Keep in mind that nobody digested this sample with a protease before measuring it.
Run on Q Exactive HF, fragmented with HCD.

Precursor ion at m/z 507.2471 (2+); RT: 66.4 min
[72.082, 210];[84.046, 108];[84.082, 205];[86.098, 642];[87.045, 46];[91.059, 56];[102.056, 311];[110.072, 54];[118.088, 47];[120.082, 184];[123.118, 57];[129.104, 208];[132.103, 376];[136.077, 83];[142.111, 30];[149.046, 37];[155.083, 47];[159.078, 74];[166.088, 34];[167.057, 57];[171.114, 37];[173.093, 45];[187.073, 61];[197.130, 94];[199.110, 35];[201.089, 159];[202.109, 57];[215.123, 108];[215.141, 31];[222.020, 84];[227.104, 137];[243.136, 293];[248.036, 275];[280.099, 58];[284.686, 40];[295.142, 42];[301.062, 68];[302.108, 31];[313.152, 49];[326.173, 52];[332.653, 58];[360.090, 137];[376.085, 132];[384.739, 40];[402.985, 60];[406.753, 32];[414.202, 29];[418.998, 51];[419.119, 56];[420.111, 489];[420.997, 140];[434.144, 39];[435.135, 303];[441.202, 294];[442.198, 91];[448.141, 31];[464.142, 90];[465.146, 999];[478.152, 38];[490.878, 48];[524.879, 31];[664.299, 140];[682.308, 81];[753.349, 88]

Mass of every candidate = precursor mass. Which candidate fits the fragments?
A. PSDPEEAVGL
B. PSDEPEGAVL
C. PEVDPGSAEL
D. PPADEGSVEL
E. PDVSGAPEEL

PEVDPGSAEL, choice C. Per candidate, the matched b and y ions number 1 for A, 1 for B, 6 for C, 2 for D and 2 for E.

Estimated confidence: firm, 99%
Peak identities: 72.08 -> imm(V) | 84.05 -> imm(E-18) | 86.10 -> imm(L/I) | 102.06 -> imm(E) | 132.10 -> y1 | 199.11 -> a2 | 227.10 -> b2 | 243.14 -> y2-18 | 313.15 -> internal PGSA | 326.17 -> b3 | 441.20 -> b4 | 442.20 -> internal PGSAE | 664.30 -> b7-18 | 682.31 -> b7 | 753.35 -> b8